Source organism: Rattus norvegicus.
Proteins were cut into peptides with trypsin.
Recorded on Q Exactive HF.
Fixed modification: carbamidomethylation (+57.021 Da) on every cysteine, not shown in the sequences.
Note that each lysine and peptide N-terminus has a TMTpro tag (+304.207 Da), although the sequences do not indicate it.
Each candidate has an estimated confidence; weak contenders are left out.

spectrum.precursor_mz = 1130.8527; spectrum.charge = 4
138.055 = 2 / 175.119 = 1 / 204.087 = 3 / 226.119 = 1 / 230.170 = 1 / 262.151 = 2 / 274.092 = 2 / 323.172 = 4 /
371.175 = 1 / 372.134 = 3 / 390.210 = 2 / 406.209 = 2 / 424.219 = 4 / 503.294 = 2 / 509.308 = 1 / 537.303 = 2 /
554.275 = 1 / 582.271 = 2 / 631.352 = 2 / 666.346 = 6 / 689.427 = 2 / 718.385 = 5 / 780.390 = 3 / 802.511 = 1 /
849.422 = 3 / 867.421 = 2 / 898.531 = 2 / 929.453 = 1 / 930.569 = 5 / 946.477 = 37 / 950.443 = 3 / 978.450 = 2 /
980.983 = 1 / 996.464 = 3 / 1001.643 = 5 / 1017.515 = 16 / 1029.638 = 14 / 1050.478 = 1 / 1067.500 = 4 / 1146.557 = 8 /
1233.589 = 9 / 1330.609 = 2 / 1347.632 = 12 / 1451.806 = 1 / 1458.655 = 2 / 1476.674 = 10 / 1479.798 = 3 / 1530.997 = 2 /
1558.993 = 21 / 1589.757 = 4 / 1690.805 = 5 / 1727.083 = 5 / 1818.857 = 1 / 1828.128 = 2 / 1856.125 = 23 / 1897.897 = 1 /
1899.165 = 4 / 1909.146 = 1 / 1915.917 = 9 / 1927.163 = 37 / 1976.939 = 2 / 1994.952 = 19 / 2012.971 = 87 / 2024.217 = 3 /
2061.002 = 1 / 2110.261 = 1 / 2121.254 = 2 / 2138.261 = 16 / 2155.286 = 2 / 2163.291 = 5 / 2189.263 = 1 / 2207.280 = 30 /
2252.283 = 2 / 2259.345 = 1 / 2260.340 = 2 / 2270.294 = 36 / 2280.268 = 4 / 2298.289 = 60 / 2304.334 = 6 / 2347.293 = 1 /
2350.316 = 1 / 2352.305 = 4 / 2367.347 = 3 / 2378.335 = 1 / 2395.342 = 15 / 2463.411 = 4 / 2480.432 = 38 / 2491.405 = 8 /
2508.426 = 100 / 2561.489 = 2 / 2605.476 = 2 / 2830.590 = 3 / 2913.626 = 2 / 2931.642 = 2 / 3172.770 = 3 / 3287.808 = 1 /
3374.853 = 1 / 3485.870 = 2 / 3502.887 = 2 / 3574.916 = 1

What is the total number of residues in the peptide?
Number of residues: 35.

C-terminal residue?
Arginine, symbol R.

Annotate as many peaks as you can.
- 175.119: y1+
- 262.151: y2+
- 390.210: y3+
- 503.294: y4+
- 631.352: y5+
- 718.385: y6+
- 849.422: y7+
- 946.477: y8+
- 1017.515: y9+
- 1146.557: y10+
- 1233.589: y11+
- 1347.632: y12+
- 1476.674: y13+
- 1589.757: y14+
- 1690.805: y15+
- 1818.857: y16+
- 1915.917: y17+
- 2012.971: y18+
- 689.427: b3+
- 802.511: b4+
- 930.569: b5+
- 1029.638: b6+
- 1558.993: b8+
- 1727.083: b10+
- 1856.125: b11+
- 1927.163: b12+
- 2024.217: b13+
- 2138.261: b14+
- 2298.289: b15+
- 2395.342: b16+
- 2508.426: b17+
- 2605.476: b18+
- 2830.590: b20+
- 2931.642: b21+
- 3287.808: b24+
- 3374.853: b25+
- 3574.916: b27+
- 929.453: y8-NH3+
- 1330.609: y12-NH3+
- 1458.655: y13-H2O+
- 1897.897: y17-H2O+
- 1994.952: y18-H2O+
- 1909.146: b12-H2O+
- 2280.268: b15-H2O+
- 2378.335: b16-NH3+
- 2491.405: b17-NH3+
- 2913.626: b21-H2O+
- 3485.870: b26-H2O+
- 1001.643: a6+
- 1530.997: a8+
- 1828.128: a11+
- 1899.165: a12+
- 2110.261: a14+
- 2270.294: a15+
- 2367.347: a16+
- 2480.432: a17+
- 226.119: int. PQ
- 323.172: int. PPQ
- 371.175: int. CPL
- 372.134: int. PNC
- 424.219: int. PPQT
- 537.303: int. PPQTL
- 582.271: int. PNCPL
- 666.346: int. PPQTLE
- 898.531: int. PKPAEA

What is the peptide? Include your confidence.
RVEIQVPKPAEAPNCPLPPQTLENSEAPMSQLQSR, very high

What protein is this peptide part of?
Septin-9 (Septin9, Q9QZR6), residues 170 to 204; the same sequence is also encoded elsewhere (other genes: 1).

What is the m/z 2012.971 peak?
At m/z 2012.971 the ion is y18+, which denotes the last 18 residues (PPQTLENSEAPMSQLQSR), charge 1+.